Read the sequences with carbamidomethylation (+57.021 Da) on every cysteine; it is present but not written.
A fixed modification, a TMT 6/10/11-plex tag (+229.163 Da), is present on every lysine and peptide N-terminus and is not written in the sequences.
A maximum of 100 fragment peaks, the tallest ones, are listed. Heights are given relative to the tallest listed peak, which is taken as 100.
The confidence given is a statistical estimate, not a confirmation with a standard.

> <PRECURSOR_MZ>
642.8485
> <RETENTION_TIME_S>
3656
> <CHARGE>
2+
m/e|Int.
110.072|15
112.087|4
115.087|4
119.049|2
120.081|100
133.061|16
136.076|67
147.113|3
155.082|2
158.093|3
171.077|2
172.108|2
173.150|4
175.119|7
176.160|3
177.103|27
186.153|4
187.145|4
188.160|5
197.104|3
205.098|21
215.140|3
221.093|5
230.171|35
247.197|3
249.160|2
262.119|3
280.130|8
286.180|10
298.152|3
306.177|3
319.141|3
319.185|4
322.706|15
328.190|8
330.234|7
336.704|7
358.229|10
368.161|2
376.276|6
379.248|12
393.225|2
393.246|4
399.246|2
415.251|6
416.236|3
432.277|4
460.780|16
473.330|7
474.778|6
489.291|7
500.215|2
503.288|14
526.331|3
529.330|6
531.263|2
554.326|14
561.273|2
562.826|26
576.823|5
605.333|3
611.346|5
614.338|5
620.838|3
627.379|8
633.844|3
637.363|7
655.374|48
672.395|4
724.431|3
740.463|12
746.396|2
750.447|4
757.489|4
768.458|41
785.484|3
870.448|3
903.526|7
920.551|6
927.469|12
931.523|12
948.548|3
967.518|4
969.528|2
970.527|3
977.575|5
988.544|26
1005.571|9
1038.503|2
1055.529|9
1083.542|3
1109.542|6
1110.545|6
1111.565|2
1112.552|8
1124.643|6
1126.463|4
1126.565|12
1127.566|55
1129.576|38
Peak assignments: y2 = 133.061, y3 = 280.130, y5 = 500.215, y8 = 870.448, y9 = 927.469, b1 = 358.229, b2 = 415.251, b4 = 672.395, b5 = 785.484, b5^2 = 393.246, b6 = 948.548, b6^2 = 474.778, b7 = 1005.571, b7^2 = 503.288, b8^2 = 576.823, b9^2 = 605.333, y3-H2O = 262.119, y4-H2O = 319.141, b3-NH3 = 554.326, b4-NH3 = 655.374, b5-NH3 = 768.458, b6-NH3 = 931.523, b7-NH3 = 988.544, a1 = 330.234, a5 = 757.489, a6 = 920.551, a7 = 977.575, precursor-H2O^2 = 633.844, internal GF-CO = 177.103, internal TL-CO = 187.145, internal GF = 205.098, internal TL = 215.140, internal YG = 221.093, internal YGF = 368.161, R-NH3 immonium = 112.087, F immonium = 120.081, Y immonium = 136.076, cleaved tag = 230.171
Match: QGRTLYGFGG
Estimated probability: 99%
Modifications: only the fixed ones
Precursor mass error: -0.1 ppm
Protein match: Histone H4 (His4, P84040)
Location: 94-103
Neutral mass: 1283.682 Da
Residues whose order the peaks leave open: R3-T4

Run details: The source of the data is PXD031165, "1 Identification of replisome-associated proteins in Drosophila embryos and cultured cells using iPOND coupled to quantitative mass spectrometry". Sample organism: Drosophila melanogaster. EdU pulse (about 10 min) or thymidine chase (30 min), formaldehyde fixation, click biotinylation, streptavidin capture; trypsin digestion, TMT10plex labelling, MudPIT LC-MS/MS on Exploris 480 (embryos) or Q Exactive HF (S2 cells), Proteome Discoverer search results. The sample: extract: iPOND streptavidin pull-down of EdU-labelled nascent chromatin; multiplexed conditions: EdU pulse and thymidine chase replicates. Digested with trypsin. Precursors were fragmented using HCD.